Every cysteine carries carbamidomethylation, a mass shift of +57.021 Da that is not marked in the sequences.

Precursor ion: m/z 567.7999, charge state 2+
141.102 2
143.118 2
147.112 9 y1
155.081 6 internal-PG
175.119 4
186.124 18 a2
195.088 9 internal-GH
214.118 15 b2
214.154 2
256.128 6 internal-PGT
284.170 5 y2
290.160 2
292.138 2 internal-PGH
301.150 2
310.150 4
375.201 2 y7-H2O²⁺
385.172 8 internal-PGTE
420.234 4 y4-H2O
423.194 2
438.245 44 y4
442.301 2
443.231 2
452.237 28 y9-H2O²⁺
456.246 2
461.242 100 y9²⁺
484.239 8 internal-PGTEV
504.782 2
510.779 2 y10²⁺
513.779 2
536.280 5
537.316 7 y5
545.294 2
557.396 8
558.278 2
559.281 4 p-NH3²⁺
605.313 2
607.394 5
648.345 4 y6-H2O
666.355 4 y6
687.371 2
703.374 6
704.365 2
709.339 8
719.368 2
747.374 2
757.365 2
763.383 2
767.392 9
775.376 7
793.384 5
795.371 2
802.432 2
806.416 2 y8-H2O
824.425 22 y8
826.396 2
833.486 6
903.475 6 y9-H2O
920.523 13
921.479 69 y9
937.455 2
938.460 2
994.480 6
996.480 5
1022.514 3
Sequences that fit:
  [Carbamyl]-AVPGTEVPGHK, high, 99%
Molecular formula: C49H79N15O16
Calculated monoisotopic mass: 1133.5829 Da
Precursor error: +2.0 ppm
Share of listed intensity explained: 73%
Backbone bonds with an ion: 8 of 10
Neutral mass: 1133.585 Da
Stretches of unproven order: G4-T5, P8-G9

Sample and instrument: The sample material stems from Homo sapiens. Experimental condition: strain: NB4; material: cells; medium: RPMI-1640; method: label-free nanoLC-MS/MS, Q Exactive, Top10 HCD. The enzyme used for digestion was trypsin. Dissociation method: HCD.